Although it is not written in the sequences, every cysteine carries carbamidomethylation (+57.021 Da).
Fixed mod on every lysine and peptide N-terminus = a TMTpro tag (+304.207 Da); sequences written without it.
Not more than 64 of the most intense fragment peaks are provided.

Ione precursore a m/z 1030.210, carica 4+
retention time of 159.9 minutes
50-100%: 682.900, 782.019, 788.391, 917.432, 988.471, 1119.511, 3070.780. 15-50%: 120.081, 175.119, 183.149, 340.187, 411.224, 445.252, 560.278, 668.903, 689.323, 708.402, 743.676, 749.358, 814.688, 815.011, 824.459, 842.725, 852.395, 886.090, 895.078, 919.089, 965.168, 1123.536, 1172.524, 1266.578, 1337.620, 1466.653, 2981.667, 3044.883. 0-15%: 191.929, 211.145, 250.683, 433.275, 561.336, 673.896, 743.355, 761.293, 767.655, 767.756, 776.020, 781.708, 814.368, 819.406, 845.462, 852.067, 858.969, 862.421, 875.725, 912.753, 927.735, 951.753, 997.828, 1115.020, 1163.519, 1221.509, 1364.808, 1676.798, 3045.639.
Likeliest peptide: QQFHSKPADS[Phospho]DS[Phospho]DDDPLEAFMAEVEDQAAR
Estimated probability: 0.95
Mods: phosphorylation on S10 and phosphorylation on S12
Theoretical neutral mass: 4116.7946 Da
Matched intensity: 59%
Bonds covered: 18 of 29
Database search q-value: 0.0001
Protein: ATP-dependent RNA helicase DDX42 (Ddx42, Q810A7)
Position in protein: 100-129
Taxon: Mus musculus
Precursor neutral mass: 4116.811 Da
Ion assignments: y9 (988.471); b6(2+) (682.900); y10 (1119.511); y8 (917.432); y7 (788.391); y11 (1266.578); y6 (689.323); b15(3+) (814.688); y4 (445.252); y12 (1337.620); b15-H3PO4(2+) (1172.524); b9(2+) (824.459); y5 (560.278); immonium F (120.081); int PLEA (411.224); int PL-CO (183.149); int PLE (340.187); y13 (1466.653); y1 (175.119); b3 (708.402); b6-H2O(2+) (673.896); b18(3+) (927.735); b1 (433.275); b4 (845.462); b14-H3PO4(2+) (1115.020); b10-H3PO4(2+) (858.969); b15(2+) (1221.509); b6 (1364.808); y15 (1676.798); int PL (211.145); b2 (561.336)

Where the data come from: Species: Mus musculus. Sample conditions: material: whole brain; time: postnatal day 21; extract: phosphopeptide immunoaffinity enrichment. Proteins were proteolysed with trypsin. Instrument: Orbitrap Fusion, HCD.